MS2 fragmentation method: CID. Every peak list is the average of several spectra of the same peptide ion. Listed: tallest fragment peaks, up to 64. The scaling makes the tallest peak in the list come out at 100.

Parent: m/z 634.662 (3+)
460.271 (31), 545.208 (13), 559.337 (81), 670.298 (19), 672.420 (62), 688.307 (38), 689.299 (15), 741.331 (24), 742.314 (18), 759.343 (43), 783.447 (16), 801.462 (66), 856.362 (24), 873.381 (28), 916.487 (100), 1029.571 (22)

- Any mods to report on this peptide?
  No reportable modification.

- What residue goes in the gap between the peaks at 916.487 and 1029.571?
  The residue mass of leucine or isoleucine (L/I) is 113.084, which matches the gap of 113.084.

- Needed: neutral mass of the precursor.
  1900.964 Da. Working: subtract the proton mass 1.00728 from the m/z, then multiply by 3.

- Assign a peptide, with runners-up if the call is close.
  TLEETNANLDEIVELAK, probability 99%

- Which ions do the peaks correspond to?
  460.27 y4, 559.34 y5, 672.42 y6, 801.46 y7, 916.49 y8, 1029.57 y9, 688.31 b6, 759.34 b7, 873.38 b8, 783.45 y7-H2O, 670.30 b6-H2O, 741.33 b7-H2O, 742.31 b7-NH3, 856.36 b8-NH3, 689.30 b6 iso1

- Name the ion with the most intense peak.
  m/z 916.487: y8, the last 8 residues (DEIVELAK), charge 1+.

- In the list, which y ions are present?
  y4, y5, y6, y7, y8 and y9.